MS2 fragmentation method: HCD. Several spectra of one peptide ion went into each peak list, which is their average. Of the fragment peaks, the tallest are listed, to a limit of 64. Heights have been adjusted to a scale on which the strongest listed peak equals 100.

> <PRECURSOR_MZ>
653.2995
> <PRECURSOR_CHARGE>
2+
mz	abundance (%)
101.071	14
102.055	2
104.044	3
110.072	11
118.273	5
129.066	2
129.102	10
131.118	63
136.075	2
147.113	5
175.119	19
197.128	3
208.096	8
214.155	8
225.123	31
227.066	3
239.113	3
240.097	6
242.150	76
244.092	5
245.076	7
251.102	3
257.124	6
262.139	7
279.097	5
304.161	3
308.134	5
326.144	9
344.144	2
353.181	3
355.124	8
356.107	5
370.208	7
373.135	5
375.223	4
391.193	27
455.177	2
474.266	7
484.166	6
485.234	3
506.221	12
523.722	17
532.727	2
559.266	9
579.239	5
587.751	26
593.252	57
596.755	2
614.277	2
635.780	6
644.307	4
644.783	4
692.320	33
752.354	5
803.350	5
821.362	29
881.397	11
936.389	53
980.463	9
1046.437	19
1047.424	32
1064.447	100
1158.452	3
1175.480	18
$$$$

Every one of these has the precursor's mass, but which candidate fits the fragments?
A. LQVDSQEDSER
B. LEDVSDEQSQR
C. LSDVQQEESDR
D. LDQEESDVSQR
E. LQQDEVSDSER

LQQDEVSDSER, listed as E. Counting the matched b and y ions gives 8 for A, 2 for B, 3 for C, 2 for D and 15 for E.

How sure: 0.99
Peak assignments: 101.071 imm(Q) | 102.055 imm(E) | 175.119 y(1) | 214.155 a(2) | 225.123 b(2)-NH3 | 227.066 int DE-H2O | 242.150 b(2) | 244.092 int QD | 245.076 int DE | 257.124 int QQ | 304.161 y(2) | 344.144 int DEV | 353.181 b(3)-NH3 | 355.124 int QDE-H2O | 370.208 b(3) | 373.135 int QDE | 391.193 y(3) | 485.234 b(4) | 506.221 y(4) | 523.722 y(9)-H2O++ | 532.727 y(9)++ | 587.751 y(10)-H2O++ | 593.252 y(5) | 596.755 y(10)++ | 614.277 b(5) | 644.783 prec-NH3++ | 692.320 y(6) | 803.350 y(7)-H2O | 821.362 y(7) | 936.389 y(8) | 1046.437 y(9)-H2O | 1047.424 y(9)-NH3 | 1064.447 y(9) | 1175.480 y(10)-NH3